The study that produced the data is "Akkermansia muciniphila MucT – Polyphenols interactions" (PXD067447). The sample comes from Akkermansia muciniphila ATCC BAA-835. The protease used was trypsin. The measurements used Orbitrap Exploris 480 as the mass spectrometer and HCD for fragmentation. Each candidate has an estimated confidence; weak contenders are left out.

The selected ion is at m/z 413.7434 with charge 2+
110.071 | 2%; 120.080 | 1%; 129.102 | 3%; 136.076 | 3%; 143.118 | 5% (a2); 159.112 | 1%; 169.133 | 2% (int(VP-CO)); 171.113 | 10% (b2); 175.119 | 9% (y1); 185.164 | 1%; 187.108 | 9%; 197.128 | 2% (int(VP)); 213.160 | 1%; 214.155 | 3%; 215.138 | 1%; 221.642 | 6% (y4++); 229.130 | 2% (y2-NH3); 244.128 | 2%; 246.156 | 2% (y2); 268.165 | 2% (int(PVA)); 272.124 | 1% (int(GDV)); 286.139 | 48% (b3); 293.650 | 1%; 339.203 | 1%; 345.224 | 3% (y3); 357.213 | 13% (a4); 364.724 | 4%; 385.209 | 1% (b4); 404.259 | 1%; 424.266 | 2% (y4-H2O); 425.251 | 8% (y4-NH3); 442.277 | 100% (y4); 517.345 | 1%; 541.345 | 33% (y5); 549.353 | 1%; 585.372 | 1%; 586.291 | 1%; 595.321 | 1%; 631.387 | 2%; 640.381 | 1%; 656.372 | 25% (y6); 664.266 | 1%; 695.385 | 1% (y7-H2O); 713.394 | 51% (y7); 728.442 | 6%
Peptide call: LGDVPVAR
Estimated probability: 70%
Other contenders: IGDVPVAR, 25%
Mass alone cannot separate the I and L versions.
Measured neutral mass: 825.472 Da